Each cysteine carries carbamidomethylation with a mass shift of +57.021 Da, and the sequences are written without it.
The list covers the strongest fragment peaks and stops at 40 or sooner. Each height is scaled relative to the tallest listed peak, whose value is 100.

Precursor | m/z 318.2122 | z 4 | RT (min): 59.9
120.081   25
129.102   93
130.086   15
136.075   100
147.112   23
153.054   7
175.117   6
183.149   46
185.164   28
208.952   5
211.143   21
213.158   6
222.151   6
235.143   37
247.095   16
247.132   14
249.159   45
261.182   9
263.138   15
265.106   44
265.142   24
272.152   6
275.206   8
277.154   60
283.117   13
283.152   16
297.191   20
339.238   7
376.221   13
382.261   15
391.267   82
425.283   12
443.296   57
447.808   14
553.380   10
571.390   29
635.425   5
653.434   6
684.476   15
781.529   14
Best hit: LYVLPIKPAKK - 0.70 or LYVLPLKPAKK - 0.25
The sequence fits with Ile and with Leu.
Peak labels for the first candidate:
120.081   25 n/a
129.102   93 y1-H2O
130.086   15 y1-NH3
136.075   100 imm(Y)
147.112   23 y1
153.054   7 n/a
175.117   6 n/a
183.149   46 internal-LP-CO
185.164   28 internal-VL-CO
208.952   5 n/a
211.143   21 internal-LP
213.158   6 internal-VL
222.151   6 y4^2
235.143   37 internal-YV-CO
247.095   16 n/a
247.132   14 n/a
249.159   45 a2
261.182   9 y7^3
263.138   15 internal-YV
265.106   44 n/a
265.142   24 n/a
272.152   6 n/a
275.206   8 y2
277.154   60 b2
283.117   13 n/a
283.152   16 n/a
297.191   20 internal-KPA
339.238   7 internal-PIK
376.221   13 b3
382.261   15 n/a
391.267   82 y7^2
425.283   12 y4-H2O
443.296   57 y4
447.808   14 y8^2
553.380   10 n/a
571.390   29 y5
635.425   5 internal-PIKPAK
653.434   6 n/a
684.476   15 y6
781.529   14 y7

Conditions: Peptides were generated by digestion with trypsin. The fragments were produced by HCD.